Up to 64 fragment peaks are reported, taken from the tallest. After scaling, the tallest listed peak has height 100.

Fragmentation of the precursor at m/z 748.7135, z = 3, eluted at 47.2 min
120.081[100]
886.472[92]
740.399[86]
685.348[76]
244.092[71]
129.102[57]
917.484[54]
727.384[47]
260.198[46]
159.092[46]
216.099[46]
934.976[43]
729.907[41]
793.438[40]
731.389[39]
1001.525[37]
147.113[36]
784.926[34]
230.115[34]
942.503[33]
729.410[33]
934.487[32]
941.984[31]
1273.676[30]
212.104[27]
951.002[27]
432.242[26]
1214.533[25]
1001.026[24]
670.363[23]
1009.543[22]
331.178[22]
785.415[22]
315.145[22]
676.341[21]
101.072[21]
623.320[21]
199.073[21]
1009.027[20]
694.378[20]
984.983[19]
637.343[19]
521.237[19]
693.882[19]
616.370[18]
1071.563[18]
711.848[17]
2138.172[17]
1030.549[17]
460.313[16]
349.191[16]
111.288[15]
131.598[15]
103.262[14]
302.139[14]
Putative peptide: NETQWQALSDHFDLVSILK (confidence 99%)
Modifications: none
Molecular formula: C101H154N26O32
Calculated mass: 2243.1222 Da
Share of listed intensity explained: 48%
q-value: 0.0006
Source protein: Zn-dependent alcohol dehydrogenase, class III (Celly_0080, F0RFH3)
Protein positions: 256-274
Species: Cellulophaga lytica
Order not fixed by the main ion series: N1-E2, T3-Q4, S9-V15, S16-I17
Fragment matches:
120.081[100] = imm F
886.472[92] = y(15)^2
740.399[86] = unknown
685.348[76] = unknown
244.092[71] = b(2)
129.102[57] = y(1)-18
917.484[54] = unknown
727.384[47] = unknown
260.198[46] = y(2)
159.092[46] = imm W
216.099[46] = a(2)
934.976[43] = unknown
729.907[41] = y(13)^2 M+1
793.438[40] = y(14)^2
731.389[39] = unknown
1001.525[37] = y(17)^2 M+1
147.113[36] = y(1)
784.926[34] = y(14)-17^2
230.115[34] = unknown
942.503[33] = unknown
729.410[33] = y(13)^2
934.487[32] = unknown
941.984[31] = y(16)-17^2
1273.676[30] = y(11)
212.104[27] = unknown
951.002[27] = unknown
432.242[26] = unknown
1214.533[25] = unknown
1001.026[24] = y(17)^2
670.363[23] = unknown
1009.543[22] = unknown
331.178[22] = unknown
785.415[22] = unknown
315.145[22] = unknown
676.341[21] = unknown
101.072[21] = imm Q
623.320[21] = unknown
199.073[21] = unknown
1009.027[20] = unknown
694.378[20] = y(12)^2 M+1
984.983[19] = unknown
637.343[19] = y(11)^2
521.237[19] = unknown
693.882[19] = y(12)^2
616.370[18] = unknown
1071.563[18] = unknown
711.848[17] = unknown
2138.172[17] = unknown
1030.549[17] = unknown
460.313[16] = y(4)
349.191[16] = unknown
111.288[15] = unknown
131.598[15] = unknown
103.262[14] = unknown
302.139[14] = unknown
Likely interfering peptide: AGFGWEHGPFQIWDAIGVEK (3+), giving y(4) 432.242, y(6) 616.370, y(7) 731.389, b(11) 1214.533

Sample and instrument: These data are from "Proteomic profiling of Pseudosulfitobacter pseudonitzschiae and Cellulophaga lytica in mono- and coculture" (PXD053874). The study covers Cellulophaga lytica and Pseudosulfitobacter pseudonitzschiae. The sample: material: cells from agar colonies; medium: RMAR agar (1.2% agar). The digestion used trypsin. Instrument used: Orbitrap Exploris 480. Fragmentation used: HCD.